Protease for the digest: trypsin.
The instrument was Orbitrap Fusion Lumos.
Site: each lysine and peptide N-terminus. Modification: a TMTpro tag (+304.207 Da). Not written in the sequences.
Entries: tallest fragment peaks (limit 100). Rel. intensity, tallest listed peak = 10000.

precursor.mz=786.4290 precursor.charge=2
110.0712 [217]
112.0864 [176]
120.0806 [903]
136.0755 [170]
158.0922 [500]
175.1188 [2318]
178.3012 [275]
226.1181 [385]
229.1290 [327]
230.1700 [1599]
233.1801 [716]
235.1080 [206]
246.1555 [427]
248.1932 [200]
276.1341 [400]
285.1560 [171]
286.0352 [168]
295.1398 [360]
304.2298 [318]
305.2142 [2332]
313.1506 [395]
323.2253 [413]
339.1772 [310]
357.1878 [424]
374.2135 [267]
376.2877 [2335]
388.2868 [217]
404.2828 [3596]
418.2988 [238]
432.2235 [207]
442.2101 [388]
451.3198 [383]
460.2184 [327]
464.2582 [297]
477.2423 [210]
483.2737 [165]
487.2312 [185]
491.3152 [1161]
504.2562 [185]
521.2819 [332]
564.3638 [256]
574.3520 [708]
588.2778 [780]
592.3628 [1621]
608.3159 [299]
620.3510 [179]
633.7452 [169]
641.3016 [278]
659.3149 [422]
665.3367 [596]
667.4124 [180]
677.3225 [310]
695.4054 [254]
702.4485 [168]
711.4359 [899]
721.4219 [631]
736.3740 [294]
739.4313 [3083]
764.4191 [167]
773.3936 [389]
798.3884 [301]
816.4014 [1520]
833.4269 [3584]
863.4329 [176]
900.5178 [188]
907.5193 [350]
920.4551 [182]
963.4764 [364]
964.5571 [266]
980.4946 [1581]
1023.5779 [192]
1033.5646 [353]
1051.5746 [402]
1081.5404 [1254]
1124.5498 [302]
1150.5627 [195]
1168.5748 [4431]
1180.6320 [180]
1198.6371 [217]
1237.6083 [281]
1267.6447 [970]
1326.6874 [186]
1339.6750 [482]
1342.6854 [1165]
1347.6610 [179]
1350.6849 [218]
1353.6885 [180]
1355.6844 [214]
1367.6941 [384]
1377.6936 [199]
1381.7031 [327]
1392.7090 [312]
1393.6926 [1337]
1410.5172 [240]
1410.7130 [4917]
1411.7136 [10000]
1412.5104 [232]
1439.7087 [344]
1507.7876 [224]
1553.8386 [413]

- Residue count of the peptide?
  12 residues.

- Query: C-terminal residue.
  Arginine, i.e. R.

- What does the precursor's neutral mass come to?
  1570.843 Da. Working: subtract the proton mass 1.00728 from the m/z, then multiply by 2.

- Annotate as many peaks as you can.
  y1 +R at 175.1188; y2 +A at 246.1555; y3 +Q at 374.2135; y4 +F at 521.2819; y5 +S at 608.3159; y6 +G at 665.3367; y7 +A at 736.3740; y8 +P at 833.4269; y9 +F at 980.4946; y10 +T at 1081.5404; y11 +S at 1168.5748; b1 +V at 404.2828; b2 +S at 491.3152; b3 +T at 592.3628; b4 +F at 739.4313; b6 +PA at 907.5193; b8 +GS at 1051.5746; b9 +F at 1198.6371; y1-NH3 at 158.0922; y2-NH3 at 229.1290; y3-NH3 at 357.1878; y4-NH3 at 504.2562; y8-NH3 at 816.4014; y9-NH3 at 963.4764; y11-H2O at 1150.5627; b3-H2O at 574.3520; b4-H2O at 721.4219; b8-H2O at 1033.5646; b9-H2O at 1180.6320; a1 at 376.2877; a3 at 564.3638; a4 at 711.4359; a8 at 1023.5779; internal PAG at 226.1181; internal SF at 235.1080; internal FQ at 276.1341; internal PAGS at 313.1506; internal PAGSF at 460.2184; internal PAGSFQ at 588.2778; R-NH3 immonium at 112.0864; F immonium at 120.0806; cleaved tag at 305.2142

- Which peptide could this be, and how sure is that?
  VSTFPAGSFQAR
Probability correct: 99%
Competing matches: none in contention

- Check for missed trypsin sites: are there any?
  Zero missed sites.

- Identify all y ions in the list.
  y1, y2, y3, y4, y5, y6, y7, y8, y9, y10 and y11.

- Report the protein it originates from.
  Nectin-4 (Nectin4, Q8R007), residues 128 to 139.

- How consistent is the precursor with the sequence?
  Compared with the calculated m/z (786.4287), the error amounts to +0.4 ppm.